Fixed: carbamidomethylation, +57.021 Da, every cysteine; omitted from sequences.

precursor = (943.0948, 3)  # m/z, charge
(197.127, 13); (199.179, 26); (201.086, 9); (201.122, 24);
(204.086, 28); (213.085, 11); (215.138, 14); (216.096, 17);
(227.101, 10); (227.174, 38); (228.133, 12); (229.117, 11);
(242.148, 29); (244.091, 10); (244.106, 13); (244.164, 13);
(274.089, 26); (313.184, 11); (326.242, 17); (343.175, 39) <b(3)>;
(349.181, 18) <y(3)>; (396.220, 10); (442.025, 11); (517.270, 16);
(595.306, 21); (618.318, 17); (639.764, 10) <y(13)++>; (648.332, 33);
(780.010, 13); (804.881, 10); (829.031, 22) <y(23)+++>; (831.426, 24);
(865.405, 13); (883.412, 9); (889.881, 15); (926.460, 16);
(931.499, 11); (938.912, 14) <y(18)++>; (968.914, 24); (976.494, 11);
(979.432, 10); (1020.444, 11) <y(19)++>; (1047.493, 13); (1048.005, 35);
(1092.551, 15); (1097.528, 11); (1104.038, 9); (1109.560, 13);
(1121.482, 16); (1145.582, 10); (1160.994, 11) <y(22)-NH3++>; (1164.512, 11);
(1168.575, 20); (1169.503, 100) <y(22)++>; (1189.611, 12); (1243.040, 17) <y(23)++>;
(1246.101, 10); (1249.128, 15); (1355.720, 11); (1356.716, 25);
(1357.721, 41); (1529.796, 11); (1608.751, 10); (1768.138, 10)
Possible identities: {"VGWFPSNYVQEELGGADDRGEGDSSR": 0.60, "anything else": 0.40}
Precursor neutral mass: 2826.263 Da

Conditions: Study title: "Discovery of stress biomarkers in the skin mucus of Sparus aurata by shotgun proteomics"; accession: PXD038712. The biological material was derived from Sparus aurata. Recorded for this sample: material: skin mucus; treatment: hypoxia. Enzyme: trypsin. The data come from Q Exactive.